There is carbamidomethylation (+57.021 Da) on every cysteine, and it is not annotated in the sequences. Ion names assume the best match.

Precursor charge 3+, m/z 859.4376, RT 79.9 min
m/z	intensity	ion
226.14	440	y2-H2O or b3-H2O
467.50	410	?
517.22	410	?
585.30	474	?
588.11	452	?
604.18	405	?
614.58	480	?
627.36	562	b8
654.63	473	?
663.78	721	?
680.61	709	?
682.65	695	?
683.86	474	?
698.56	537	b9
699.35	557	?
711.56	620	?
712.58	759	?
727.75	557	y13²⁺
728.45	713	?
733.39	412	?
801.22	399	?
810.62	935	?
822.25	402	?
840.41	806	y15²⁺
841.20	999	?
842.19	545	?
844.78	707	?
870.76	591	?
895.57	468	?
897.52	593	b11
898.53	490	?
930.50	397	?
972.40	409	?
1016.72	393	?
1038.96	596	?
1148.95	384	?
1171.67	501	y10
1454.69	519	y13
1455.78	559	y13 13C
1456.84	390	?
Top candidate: ATAAAVAAAAQPQPSVAETYYQTAPK (confidence 0.60); else anything else (confidence 0.40)

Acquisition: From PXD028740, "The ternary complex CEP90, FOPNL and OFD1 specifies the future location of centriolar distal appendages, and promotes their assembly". The sample material stems from Homo sapiens. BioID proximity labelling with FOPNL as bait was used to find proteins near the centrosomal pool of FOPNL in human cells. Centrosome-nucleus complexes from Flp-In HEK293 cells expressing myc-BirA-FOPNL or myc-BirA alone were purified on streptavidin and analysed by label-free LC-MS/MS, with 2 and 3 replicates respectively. Experimental condition: strain: HEK293 Flp-In T-REx; material: centrosome-nucleus complexes; extract: streptavidin pull-down (BioID). Protease: trypsin. Fragment spectra were generated by CID and measured on Orbitrap Fusion. MS2 resolution: low (0.5 m/z tolerance).